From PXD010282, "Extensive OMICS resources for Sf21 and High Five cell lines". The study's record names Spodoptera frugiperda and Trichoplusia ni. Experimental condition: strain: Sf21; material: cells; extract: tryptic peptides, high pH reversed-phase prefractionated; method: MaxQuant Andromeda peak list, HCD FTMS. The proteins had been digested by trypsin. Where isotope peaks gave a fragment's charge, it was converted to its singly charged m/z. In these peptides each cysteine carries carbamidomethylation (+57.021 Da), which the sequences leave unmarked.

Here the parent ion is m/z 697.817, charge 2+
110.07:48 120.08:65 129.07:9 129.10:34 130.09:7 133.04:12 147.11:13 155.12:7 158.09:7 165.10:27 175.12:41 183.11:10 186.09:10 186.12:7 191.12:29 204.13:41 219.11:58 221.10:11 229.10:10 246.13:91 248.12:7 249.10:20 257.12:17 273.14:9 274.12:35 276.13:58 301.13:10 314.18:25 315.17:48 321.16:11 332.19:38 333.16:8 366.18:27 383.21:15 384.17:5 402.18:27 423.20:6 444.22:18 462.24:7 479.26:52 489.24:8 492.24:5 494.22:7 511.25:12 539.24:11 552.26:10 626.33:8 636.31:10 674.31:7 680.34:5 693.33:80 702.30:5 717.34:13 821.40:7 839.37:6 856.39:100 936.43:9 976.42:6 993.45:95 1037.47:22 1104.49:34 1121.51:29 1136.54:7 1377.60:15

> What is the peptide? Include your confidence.
CLQHYGFNAER - 99%

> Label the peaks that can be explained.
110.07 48 imm. H
120.08 65 imm. F
129.07 9 unknown
129.10 34 unknown
130.09 7 unknown
133.04 12 a1
147.11 13 unknown
155.12 7 unknown
158.09 7 y1-NH3
165.10 27 unknown
175.12 41 y1
183.11 10 unknown
186.09 10 internal-NA
186.12 7 unknown
191.12 29 unknown
204.13 41 unknown
219.11 58 unknown
221.10 11 unknown
229.10 10 unknown
246.13 91 a2
248.12 7 unknown
249.10 20 unknown
257.12 17 unknown
273.14 9 internal-HY-CO
274.12 35 b2
276.13 58 unknown
301.13 10 internal-HY
314.18 25 unknown
315.17 48 unknown
321.16 11 unknown
332.19 38 unknown
333.16 8 internal-FNA
366.18 27 unknown
383.21 15 unknown
384.17 5 b3-H2O
402.18 27 b3
423.20 6 unknown
444.22 18 unknown
462.24 7 unknown
479.26 52 unknown
489.24 8 y4
492.24 5 unknown
494.22 7 unknown
511.25 12 a4
539.24 11 b4
552.26 10 y9-H2O++
626.33 8 unknown
636.31 10 y5
674.31 7 a5
680.34 5 unknown
693.33 80 y6
702.30 5 b5
717.34 13 unknown
821.40 7 unknown
839.37 6 y7-NH3
856.39 100 y7
936.43 9 unknown
976.42 6 y8-NH3
993.45 95 y8
1037.47 22 unknown
1104.49 34 y9-NH3
1121.51 29 y9
1136.54 7 unknown
1377.60 15 unknown

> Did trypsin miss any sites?
Zero.

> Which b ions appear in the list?
b2, b3, b4 and b5.